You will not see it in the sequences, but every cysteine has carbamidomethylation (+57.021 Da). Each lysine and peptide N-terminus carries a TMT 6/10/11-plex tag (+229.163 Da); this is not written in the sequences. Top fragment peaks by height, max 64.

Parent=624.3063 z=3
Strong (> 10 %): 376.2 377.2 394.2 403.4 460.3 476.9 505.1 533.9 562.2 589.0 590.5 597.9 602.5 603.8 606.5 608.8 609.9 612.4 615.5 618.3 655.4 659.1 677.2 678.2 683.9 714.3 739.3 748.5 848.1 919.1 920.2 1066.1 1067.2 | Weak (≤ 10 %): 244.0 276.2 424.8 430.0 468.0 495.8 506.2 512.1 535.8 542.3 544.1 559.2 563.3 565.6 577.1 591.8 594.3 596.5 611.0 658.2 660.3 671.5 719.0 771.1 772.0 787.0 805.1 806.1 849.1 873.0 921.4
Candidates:
1) DGMWEAFQDGEK [99%]
Modified residues: only the fixed ones
Formula: C77[13C]8H125N17[15N]2O26S
Monoisotopic mass: 1869.8973 Da
Matched intensity: 62%
Bonds covered: 8 of 11
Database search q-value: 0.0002
Protein: Neuronal pentraxin-2 (Nptx2, O70340)
Residues: 318-329
Neutral mass: 1869.897 Da
Stretches of unproven order: D1-W4
Assigned peaks: 376.2 -> y(1) | 377.2 -> y(1) isotope | 403.4 -> y(5)++ | 460.3 -> b(6)++ | 476.9 -> y(6)++ | 505.1 -> y(2) | 506.2 -> y(2) isotope | 512.1 -> y(7)++ | 533.9 -> b(7)++ | 544.1 -> y(3)-H2O | 562.2 -> y(3) | 563.3 -> y(3) isotope | 577.1 -> y(8)++ | 597.9 -> b(8)++ | 618.3 -> parent-H2O+++ | 655.4 -> b(9)++ | 659.1 -> y(4)-H2O | 677.2 -> y(4) | 678.2 -> y(4) isotope | 683.9 -> b(10)++ | 739.3 -> b(11)-H2O++ | 748.5 -> b(11)++ | 848.1 -> b(5) | 849.1 -> b(5) isotope | 919.1 -> b(6) | 920.2 -> b(6) isotope

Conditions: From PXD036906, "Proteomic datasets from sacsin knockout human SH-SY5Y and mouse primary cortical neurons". Taxonomy: Mus musculus. The digesting enzyme was trypsin. Which fragmentation method? CID. Fragment masses are of low resolution, good to about 0.5 m/z.